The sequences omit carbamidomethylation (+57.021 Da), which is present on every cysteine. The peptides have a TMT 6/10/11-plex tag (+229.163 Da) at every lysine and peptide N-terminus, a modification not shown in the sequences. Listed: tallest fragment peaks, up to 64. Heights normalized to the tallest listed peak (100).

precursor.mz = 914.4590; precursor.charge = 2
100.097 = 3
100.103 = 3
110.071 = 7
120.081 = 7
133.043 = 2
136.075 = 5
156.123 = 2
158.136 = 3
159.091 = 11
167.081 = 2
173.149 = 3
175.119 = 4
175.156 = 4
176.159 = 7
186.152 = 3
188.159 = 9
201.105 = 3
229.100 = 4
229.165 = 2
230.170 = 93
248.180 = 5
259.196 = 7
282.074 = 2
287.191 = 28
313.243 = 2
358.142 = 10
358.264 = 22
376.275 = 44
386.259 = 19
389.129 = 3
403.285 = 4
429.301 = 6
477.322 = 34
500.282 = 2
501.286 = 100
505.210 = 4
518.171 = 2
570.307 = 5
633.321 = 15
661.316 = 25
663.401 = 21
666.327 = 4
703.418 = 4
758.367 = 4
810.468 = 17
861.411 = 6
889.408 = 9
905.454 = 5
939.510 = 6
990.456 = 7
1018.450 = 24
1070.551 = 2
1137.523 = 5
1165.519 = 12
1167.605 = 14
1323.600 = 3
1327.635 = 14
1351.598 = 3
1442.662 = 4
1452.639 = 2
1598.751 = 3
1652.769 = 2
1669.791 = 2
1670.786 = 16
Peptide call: GVDCPMEFWTK (high, 99%)
Precursor error: -3.6 ppm
Explained intensity: 84%
Bond coverage: 10 of 10
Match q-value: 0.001
Fragment ions:
* 120.081 = imm(F)
* 133.043 = imm(C(cam))
* 159.091 = imm(W)
* 201.105 = internal PM-CO
* 229.100 = internal PM
* 230.170 = intact tag
* 259.196 = a1
* 287.191 = b1
* 358.142 = internal PME
* 358.264 = a2
* 376.275 = y1
* 386.259 = b2
* 389.129 = internal CPM
* 477.322 = y2
* 501.286 = b3
* 505.210 = internal PMEF
* 518.171 = internal CPME
* 633.321 = a4
* 661.316 = b4
* 663.401 = y3
* 758.367 = b5
* 810.468 = y4
* 861.411 = a6
* 889.408 = b6
* 905.454 = parent-H2O++
* 939.510 = y5
* 990.456 = a7
* 1018.450 = b7
* 1070.551 = y6
* 1137.523 = a8
* 1165.519 = b8
* 1167.605 = y7
* 1323.600 = a9
* 1327.635 = y8
* 1351.598 = b9
* 1442.662 = y9
* 1452.639 = b10

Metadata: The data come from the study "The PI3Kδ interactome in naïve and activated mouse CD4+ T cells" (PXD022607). Sample species: Mus musculus. Conditions of this sample: material: CD4+ T cell blasts; extract: streptavidin affinity purification; mixed: p110δ-AviTag vs control pull-down, unstimulated vs TCR-stimulated. Digestion protease: trypsin. Instrument: Q Exactive Plus, HCD.